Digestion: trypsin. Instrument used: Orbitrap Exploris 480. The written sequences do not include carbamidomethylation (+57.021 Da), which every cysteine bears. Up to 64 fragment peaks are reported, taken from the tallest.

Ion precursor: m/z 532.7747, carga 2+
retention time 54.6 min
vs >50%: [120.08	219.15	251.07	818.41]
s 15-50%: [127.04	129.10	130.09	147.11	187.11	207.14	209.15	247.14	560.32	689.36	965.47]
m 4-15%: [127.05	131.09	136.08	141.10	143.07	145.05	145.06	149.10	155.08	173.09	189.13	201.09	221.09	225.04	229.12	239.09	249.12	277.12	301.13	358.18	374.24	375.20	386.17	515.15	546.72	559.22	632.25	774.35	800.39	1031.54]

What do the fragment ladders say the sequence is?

Precursor m/z 532.7747, charge 2+, neutral mass 1063.535 Da.

y ions in order from the C-terminus, measured from water plus a proton (19.018):
y1 147.11: +128.09 = K
y3 374.24: +227.13 = a gap that may be A + R, or L/I + N, or Q + V (this step gives no order)
y4 560.32: +186.08 = W
y5 689.36: +129.04 = E
y6 818.41: +129.05 = E
y7 965.47: +147.06 = F
How far from the last y ion to MH+? 99.07 = V

The steps fix VFEEW{227.13}K, where a mass stands for residues that they leave open.

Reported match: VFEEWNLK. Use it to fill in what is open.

227.13 Da is NL, whose residues add up to 227.127.
The peptide's calculated mass is 1063.534 Da.

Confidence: 0.99
Labelled peaks:
imm(F)	120.08
y1-H2O+	129.10
y1-NH3+	130.09
y1-NH3+ isotope	131.09
y1+	147.11
a2+	219.15
b2+	247.14
internal FE-CO	249.12
internal FE	277.12
internal WN	301.13
b3-H2O+	358.18
y3+	374.24
internal EEWN	559.22
y4+	560.32
y5+	689.36
y6-H2O+	800.39
y6+	818.41
y7+	965.47